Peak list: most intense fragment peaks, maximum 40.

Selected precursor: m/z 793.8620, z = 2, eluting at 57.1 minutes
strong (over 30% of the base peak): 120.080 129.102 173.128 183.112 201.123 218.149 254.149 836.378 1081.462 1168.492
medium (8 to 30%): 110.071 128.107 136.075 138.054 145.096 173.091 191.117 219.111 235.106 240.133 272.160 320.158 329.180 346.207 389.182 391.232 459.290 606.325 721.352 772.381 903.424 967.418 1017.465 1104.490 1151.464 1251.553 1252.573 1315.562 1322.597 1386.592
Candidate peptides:
* VTAFSNMDDM[Oxidation]LQKA [0.99]
Chemical formula: C66H107N17O24S2; Precursor error: -1.4 ppm; Protein: Collagen alpha-1(XV) chain (COL15A1, P39059); Taxon: Homo sapiens
Interpreted peaks: y(2) (218.149) | y(3) (346.207) | y(4) (459.290) | y(5) (606.325) | y(6) (721.352) | y(7) (836.378) | y(8) (967.418) | y(9) (1081.462) | y(10) (1168.492) | y(11) (1315.562) | y(12) (1386.592) | b(2) (201.123) | b(3) (272.160) | y(3)-NH3 (329.180) | y(7)-CH4SO (772.381) | y(8)-CH4SO (903.424) | y(9)-CH4SO (1017.465) | y(10)-CH4SO (1104.490) | y(10)-NH3 (1151.464) | y(12)-CH4SO (1322.597) | b(2)-H2O (183.112) | b(3)-H2O (254.149) | a(2) (173.128) | int TA-CO (145.096) | int TA (173.091) | int AF-CO (191.117) | int AF (219.111) | int FS (235.106) | int TAF (320.158) | int M[Oxidation]LQ (389.182) | Imm-F (120.080)

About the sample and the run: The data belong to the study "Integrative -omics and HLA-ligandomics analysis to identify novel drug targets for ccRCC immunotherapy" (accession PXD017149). Sample from Homo sapiens. Sample details: material: tumor tissue; clinical group: clear cell renal cell carcinoma; extract: HLA class II peptides (Tü39 and L243 immunoprecipitation). The peptides went into the measurement without being digested by a protease. Instrument and fragmentation method: LTQ Orbitrap, HCD.